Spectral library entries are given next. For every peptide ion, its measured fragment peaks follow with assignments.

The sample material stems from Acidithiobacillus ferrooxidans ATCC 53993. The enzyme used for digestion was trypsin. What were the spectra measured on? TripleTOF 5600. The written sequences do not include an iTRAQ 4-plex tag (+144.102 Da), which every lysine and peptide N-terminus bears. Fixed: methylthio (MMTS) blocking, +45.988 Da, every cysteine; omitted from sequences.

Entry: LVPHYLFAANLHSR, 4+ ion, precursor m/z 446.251
110.0729 100 Imm-H
120.0827 39 Imm-F
136.0779 56 Imm-Y
145.1122 26
175.1221 24 y1
219.1173 11
225.0814 11
230.2032 16
233.1684 17
235.1243 15
249.1657 10
251.1508 11 LH internal
257.1304 9
258.1973 42 b1
262.1511 27 y2
291.2148 9
293.1844 15
329.2562 13
342.0211 10
357.2643 65 b2
360.0301 18
364.1894 10
382.1924 12
399.2116 35 y3
443.2702 15
454.3145 16 b3
512.2955 16 y4
547.3353 10
563.3775 25 a4
563.3828 11
591.3739 25 b4
591.3776 53
609.3130 11 y5-NH3
626.3380 21 y5
680.3504 11 y6-NH3
697.3608 23
754.4312 25 b5
768.4138 26 y7
867.5237 10 b6
915.4816 16 y8
Estimated probability: 0.99

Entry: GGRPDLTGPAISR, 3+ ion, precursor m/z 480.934
130.0789 34
145.1117 37
175.1031 29
213.1044 44
291.2209 100
303.1783 77
314.1716 95 b5^2
375.2347 28 y3
388.2692 44
398.2355 57
399.2444 28
402.2407 32
416.2600 58
446.2770 44 y4
449.7464 50 b8^2
451.2265 27
475.2827 27
476.2751 27
483.2305 38
493.2880 58
498.2737 31 b9^2
531.2885 88
541.3143 30
543.3132 51
555.3530 34
567.2039 27
600.3470 69 y6
610.3079 92 b5-NH3
615.3373 32
627.3324 47 b5
701.3898 37 y7
713.3767 57
814.4712 60 y8
854.4512 27
895.4258 28
898.4698 44
915.4972 26
943.5453 32
1026.5557 27 y10
1065.5701 32
Estimated probability: 0.99

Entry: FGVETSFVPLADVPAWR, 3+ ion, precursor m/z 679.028
110.0723 20
120.0800 37 Imm-F
145.1080 21 cleaved tag
175.1185 24 y1
183.1493 22
291.2169 40
299.1675 21
301.1947 36
331.1696 21
388.2674 33
397.2059 33 PLAD internal
401.2096 39
420.2660 27 a3
441.2703 18
443.2268 18
448.2709 34 b3
469.2871 48
512.2537 27 y4-NH3
529.2922 44 y4
561.3143 18
568.3648 27
569.3135 27
577.3054 32 b4
628.3563 100 y5
630.3439 28
660.3417 23 b5-H2O
696.4007 29
703.3524 22
729.3791 37
743.3776 27 y6
747.3762 41 b6-H2O
765.3900 34 b6
783.3751 23
814.4373 47
894.4460 25 b7-H2O
896.4476 26
927.5134 31 y8
995.5329 18
1024.5374 70 y9
1353.7046 27
Estimated probability: 0.99

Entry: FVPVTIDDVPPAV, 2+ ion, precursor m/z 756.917
110.0730 24
136.0759 30
145.1078 18 cleaved tag
169.0958 14
175.1204 13
266.1496 14 PPA internal
284.1402 14
286.1812 29 y3
291.2136 15
292.1788 35 b1
348.2340 13
383.2266 100 y4
386.2526 31
391.2467 40 b2
398.1735 12
501.2647 14
526.2736 15
528.2250 15
587.3596 26 b4
623.3154 12
627.3081 13
641.3206 26
670.3937 21 b5-H2O
683.3726 12
688.3999 28
714.3886 13
735.3921 14
740.3653 13
783.4225 31
801.4556 13
821.4121 12
831.3851 20
851.4387 11
858.4831 12
867.4417 12
916.4950 12
928.5031 14
946.4328 19
1031.5468 40 b8
1245.5931 12
Estimated probability: 0.99